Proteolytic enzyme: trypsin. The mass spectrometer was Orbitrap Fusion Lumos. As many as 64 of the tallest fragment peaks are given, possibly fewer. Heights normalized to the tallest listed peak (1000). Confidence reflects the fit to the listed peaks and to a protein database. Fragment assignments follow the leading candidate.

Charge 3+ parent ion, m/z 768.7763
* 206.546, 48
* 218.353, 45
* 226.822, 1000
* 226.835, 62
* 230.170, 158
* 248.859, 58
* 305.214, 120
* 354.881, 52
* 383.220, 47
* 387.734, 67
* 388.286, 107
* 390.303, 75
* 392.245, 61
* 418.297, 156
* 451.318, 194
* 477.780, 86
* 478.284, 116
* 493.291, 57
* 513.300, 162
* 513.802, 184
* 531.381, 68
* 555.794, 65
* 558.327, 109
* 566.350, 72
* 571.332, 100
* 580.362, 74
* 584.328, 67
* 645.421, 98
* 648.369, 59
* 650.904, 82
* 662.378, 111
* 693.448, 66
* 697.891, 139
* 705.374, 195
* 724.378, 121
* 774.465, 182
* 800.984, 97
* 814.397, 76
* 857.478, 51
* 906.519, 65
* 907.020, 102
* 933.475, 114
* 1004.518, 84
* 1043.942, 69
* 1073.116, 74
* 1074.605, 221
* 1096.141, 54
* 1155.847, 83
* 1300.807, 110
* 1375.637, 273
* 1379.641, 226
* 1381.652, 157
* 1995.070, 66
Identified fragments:
* 571.33 = y4
* 1300.81 = y8
* 650.90 = y8++
* 906.52 = y13++
* 392.25 = b1 +[+304.2071]-S
* 493.29 = b2 +T
* 705.37 = b4 +PD
* 933.48 = b6 +VE
* 1004.52 = b7 +A
* 907.02 = b12-H2O++
* 305.21 = tag ion
Possible peptides: {"[+304.2071]-STPDVEAPSLK[+304.2071]PLWR": "90%"}
PTMs: a TMTpro tag on the N-terminus and a TMTpro tag on K11
Mass error: -2.8 ppm
Backbone bonds with an ion: 6 of 14
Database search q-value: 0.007
Measured neutral mass: 2303.307 Da